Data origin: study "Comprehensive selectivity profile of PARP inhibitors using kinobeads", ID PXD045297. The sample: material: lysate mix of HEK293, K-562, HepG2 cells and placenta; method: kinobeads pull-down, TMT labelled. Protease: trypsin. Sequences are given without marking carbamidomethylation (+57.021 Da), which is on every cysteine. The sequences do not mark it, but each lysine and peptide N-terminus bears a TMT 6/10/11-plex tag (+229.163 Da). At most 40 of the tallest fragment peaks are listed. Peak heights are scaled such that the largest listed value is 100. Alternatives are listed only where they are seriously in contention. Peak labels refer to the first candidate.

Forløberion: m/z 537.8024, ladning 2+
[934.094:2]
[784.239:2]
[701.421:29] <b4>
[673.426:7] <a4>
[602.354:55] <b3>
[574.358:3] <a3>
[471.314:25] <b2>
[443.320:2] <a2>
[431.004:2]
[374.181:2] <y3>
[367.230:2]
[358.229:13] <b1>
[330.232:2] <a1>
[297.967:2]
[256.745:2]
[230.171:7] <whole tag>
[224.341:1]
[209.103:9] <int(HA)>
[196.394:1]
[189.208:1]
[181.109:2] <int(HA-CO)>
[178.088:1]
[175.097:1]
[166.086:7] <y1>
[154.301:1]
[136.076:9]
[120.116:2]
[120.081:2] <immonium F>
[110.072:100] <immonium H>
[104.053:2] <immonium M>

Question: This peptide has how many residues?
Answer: Residues: 7.

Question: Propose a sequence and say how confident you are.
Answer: QLMVHAF, probability 0.85

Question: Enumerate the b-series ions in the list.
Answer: b1, b2, b3 and b4.

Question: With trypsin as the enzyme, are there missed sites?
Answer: No.

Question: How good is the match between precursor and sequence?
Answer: Error +0.7 ppm vs. calculated m/z 537.8020.

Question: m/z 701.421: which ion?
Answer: You are looking at b4 at m/z 701.421, which corresponds to the first 4 residues (QLMV), charge 1+.